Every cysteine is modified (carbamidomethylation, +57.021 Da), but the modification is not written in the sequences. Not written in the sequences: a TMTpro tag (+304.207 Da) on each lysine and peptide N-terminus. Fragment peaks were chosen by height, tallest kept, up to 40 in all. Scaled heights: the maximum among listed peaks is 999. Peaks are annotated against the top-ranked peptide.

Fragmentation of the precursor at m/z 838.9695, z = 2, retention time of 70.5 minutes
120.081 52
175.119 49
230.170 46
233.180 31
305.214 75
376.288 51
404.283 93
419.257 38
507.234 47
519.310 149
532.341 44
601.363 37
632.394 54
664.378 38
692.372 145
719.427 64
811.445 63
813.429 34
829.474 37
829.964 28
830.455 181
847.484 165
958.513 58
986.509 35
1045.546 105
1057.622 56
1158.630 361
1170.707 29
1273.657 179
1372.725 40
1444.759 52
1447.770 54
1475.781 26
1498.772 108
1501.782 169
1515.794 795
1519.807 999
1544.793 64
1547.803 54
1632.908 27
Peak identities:
- y1, 175.12
- intact tag, 305.21
- a1, 376.29
- b1, 404.28
- y4, 507.23
- b2, 519.31
- b3, 632.39
- b4, 719.43
- y7-NH3, 813.43
- b5-H2O, 829.47
- precursor-H2O++, 829.96
- y7, 830.46
- b5, 847.48
- y8, 958.51
- y9, 1045.55
- b7, 1057.62
- y10, 1158.63
- b8, 1170.71
- y11, 1273.66
Top hit: VDLSQPLIATCR
Match probability: 0.99
Other contenders: none found
Theoretical neutral mass: 1675.9252 Da; Error: -0.4 ppm; Intensity explained: 38%; Bonds covered: 8 of 11; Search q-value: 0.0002; Protein: Thiosulfate sulfurtransferase (Tst, P24329); Order taken from the database: P6-L7, A9-C11

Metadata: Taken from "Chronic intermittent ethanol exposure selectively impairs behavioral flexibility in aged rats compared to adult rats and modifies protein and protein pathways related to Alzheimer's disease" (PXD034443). The specimen is from Rattus norvegicus. Conditions of this sample: material: hippocampus; time: aged (70 weeks old at start); tmt mix: ethanol gavage and water gavage rats; fraction: 9. Digestion: trypsin. Spectra from Q Exactive HF.